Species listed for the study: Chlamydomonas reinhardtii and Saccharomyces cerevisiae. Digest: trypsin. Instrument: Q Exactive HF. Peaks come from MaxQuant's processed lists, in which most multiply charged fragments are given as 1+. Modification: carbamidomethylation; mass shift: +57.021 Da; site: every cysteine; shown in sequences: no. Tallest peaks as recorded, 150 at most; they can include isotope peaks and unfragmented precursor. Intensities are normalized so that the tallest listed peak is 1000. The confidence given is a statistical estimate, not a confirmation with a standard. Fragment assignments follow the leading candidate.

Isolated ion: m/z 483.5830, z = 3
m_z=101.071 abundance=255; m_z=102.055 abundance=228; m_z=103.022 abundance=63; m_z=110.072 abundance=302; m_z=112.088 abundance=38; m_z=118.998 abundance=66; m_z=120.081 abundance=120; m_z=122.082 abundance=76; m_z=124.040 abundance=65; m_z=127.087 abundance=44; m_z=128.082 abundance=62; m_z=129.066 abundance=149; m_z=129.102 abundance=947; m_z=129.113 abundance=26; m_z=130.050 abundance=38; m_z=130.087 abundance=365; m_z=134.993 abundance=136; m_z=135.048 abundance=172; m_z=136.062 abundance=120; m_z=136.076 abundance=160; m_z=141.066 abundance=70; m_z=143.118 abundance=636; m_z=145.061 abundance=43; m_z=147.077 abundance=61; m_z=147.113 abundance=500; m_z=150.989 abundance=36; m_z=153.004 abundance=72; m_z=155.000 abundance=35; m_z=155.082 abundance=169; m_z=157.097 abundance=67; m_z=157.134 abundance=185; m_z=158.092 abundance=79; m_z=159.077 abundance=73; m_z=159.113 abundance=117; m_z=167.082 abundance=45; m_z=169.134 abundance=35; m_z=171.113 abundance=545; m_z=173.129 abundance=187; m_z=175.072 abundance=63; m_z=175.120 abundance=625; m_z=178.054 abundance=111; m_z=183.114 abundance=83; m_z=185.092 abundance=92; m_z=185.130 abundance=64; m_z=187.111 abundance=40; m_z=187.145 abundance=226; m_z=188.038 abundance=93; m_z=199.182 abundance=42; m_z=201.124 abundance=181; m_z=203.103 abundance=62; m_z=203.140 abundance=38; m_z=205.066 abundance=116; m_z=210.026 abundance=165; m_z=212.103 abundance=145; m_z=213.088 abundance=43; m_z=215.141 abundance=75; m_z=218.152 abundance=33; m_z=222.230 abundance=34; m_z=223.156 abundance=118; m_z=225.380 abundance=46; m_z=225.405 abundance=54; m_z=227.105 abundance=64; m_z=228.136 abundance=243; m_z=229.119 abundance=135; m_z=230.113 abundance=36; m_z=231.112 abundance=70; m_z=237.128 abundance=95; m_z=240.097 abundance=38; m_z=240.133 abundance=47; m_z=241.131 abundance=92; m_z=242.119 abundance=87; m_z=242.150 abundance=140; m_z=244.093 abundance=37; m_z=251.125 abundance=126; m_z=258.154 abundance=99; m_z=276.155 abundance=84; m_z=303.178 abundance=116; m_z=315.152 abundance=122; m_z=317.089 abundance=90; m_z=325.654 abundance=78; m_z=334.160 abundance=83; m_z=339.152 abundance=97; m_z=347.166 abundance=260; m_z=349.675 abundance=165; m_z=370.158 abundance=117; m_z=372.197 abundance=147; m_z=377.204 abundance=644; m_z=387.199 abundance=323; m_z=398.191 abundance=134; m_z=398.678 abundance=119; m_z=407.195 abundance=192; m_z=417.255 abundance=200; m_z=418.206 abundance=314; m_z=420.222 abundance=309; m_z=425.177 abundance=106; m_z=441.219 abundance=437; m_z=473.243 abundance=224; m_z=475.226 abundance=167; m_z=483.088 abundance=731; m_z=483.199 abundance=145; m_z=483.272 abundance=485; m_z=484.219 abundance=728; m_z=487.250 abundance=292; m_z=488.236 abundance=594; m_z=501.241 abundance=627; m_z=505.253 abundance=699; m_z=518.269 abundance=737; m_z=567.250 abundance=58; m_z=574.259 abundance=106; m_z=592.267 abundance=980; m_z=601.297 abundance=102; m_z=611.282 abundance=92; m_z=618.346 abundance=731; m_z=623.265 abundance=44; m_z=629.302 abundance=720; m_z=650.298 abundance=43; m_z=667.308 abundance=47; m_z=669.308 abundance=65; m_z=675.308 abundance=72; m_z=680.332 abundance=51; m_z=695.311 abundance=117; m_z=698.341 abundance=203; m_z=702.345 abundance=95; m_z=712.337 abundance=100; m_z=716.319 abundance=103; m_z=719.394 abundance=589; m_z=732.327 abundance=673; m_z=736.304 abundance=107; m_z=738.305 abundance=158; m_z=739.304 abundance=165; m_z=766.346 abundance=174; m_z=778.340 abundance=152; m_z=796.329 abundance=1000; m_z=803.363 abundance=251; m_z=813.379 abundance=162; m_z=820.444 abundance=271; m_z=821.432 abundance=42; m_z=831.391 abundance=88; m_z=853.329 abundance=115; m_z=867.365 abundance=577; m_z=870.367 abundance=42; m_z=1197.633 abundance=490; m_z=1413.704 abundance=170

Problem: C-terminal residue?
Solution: Residue: lysine (K).

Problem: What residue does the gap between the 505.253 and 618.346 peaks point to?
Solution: A gap of 113.093 fits leucine or isoleucine (L/I), residue mass 113.084.

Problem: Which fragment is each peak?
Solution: y1 at 147.113; y2 at 276.155; y3 at 377.204; y4 at 505.253; y5 at 618.346; y6 at 719.394; y7 at 820.444; b2 at 258.154; b3 at 372.197; b4 at 501.241; b4^2 at 251.125; b5 at 629.302; b5^2 at 315.152; b7 at 831.391; y1-18 at 129.102; y1-17 at 130.087; y4-18 at 487.250; y4-17 at 488.236; b2-17 at 241.131; b4-18^2 at 242.119; b5-18 at 611.282; b6-18 at 712.337; b7-18 at 813.379; b7-18^2 at 407.195; a4 at 473.243; immonium Q at 101.071; immonium E at 102.055; immonium R-17 at 112.088; immonium R at 129.113

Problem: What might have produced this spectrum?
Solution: TRNEQTTIQTEK
Posterior probability: 99%

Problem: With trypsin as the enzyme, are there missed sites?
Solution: The number of missed sites is 1: after R2.